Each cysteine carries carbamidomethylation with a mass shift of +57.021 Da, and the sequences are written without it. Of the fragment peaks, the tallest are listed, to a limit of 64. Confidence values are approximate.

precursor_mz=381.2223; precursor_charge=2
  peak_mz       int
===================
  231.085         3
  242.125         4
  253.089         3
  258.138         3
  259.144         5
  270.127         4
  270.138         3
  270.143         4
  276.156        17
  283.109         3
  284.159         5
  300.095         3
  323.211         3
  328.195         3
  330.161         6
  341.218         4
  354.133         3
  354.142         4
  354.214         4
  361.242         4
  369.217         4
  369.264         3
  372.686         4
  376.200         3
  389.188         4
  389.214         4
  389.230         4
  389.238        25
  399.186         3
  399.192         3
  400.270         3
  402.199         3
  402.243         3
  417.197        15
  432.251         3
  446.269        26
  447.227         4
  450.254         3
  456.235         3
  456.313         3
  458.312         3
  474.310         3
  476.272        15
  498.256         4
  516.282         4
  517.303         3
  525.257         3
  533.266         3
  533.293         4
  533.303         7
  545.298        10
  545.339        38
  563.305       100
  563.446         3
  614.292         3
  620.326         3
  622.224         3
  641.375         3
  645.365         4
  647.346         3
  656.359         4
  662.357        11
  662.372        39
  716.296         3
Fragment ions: y2 at 276.156; y3 at 389.238; y4 at 476.272; y5 at 563.305; y6 at 662.372; y5-H2O at 545.298; internal SSLE at 417.197
Best hit: VVSSLEK 0.98
Modified residues: none | Share of listed intensity explained: 45% | Bond coverage: 5 of 6 | Protein: Exosome complex component Rrp42 (NEF87_002549, A0ABY6HUP0) | Position in protein: 6-12 | Precursor neutral mass: 760.430 Da | Order not shown by the fragments: E6-K7

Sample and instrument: Sampled organism(s): Candidatus Lokiarchaeum ossiferum. Sample conditions: material: formaldehyde-crosslinked cell lysate; treatment: IgG beads (control); extract: immunoprecipitation, on-bead digest. Enzyme used for proteolysis: trypsin. The data come from timsTOF HT.